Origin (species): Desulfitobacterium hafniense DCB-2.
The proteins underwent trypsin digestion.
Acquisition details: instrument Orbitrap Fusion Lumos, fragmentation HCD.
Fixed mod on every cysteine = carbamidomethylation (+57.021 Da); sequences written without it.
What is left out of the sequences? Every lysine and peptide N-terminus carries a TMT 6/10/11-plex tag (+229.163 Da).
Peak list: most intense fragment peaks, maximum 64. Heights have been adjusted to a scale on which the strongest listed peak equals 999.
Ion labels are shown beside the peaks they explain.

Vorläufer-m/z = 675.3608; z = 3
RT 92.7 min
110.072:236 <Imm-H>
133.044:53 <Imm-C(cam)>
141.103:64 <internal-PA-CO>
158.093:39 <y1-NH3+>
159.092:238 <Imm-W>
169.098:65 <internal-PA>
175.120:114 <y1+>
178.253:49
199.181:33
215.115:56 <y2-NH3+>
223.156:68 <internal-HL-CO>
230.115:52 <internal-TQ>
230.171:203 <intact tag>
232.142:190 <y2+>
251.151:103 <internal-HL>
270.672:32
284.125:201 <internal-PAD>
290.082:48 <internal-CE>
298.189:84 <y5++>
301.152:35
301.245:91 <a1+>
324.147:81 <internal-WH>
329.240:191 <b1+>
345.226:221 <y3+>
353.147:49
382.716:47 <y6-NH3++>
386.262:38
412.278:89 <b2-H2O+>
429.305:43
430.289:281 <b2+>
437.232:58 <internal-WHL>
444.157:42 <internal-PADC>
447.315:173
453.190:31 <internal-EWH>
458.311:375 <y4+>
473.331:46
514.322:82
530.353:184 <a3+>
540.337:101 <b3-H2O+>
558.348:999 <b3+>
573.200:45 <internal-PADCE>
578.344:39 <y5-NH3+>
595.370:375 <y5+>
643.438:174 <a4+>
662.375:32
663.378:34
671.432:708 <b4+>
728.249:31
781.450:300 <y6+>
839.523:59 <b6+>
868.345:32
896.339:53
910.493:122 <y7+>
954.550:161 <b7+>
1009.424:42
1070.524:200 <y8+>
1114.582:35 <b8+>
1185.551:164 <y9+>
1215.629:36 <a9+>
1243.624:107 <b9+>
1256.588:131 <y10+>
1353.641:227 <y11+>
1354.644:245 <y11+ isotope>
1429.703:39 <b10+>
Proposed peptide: VTQLPADCEWHLIGR, 0.99
Molecular formula: C87[13C]4H143N24[15N]O25S
Monoisotopic mass: 2023.0512 Da
Precursor error: +4.6 ppm
Matched intensity: 91%
Bonds covered: 14 of 14
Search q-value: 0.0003
Protein's organism: Desulfitobacterium hafniense